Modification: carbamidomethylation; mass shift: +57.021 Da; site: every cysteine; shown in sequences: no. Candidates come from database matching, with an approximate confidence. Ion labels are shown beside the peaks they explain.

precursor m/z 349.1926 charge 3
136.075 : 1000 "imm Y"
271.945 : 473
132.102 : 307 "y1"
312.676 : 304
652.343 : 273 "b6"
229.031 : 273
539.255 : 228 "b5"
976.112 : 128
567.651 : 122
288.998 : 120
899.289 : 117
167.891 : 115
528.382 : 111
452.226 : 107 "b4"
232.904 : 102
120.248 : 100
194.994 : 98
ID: KGEHSIVYL
Confidence in the match: very strong, 98%
Modifications: none | Molecular formula: C48H76N12O14 | Precursor mass error: -4.2 ppm | Share of listed intensity explained: 48% | Backbone bonds with an ion: 4 of 8 | From protein: Peptidyl-prolyl cis-trans isomerase FKBP4 (FKBP4, Q02790) | Residues: 213-221 | Organism: Homo sapiens

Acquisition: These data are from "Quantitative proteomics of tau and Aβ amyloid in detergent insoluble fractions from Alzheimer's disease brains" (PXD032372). Sampled organism(s): Homo sapiens. Conditions of this sample: material: frontal cortex; clinical group: Alzheimer's disease. The proteins underwent Lys-N digestion. Mass spectrometer Orbitrap Eclipse, fragmentation HCD.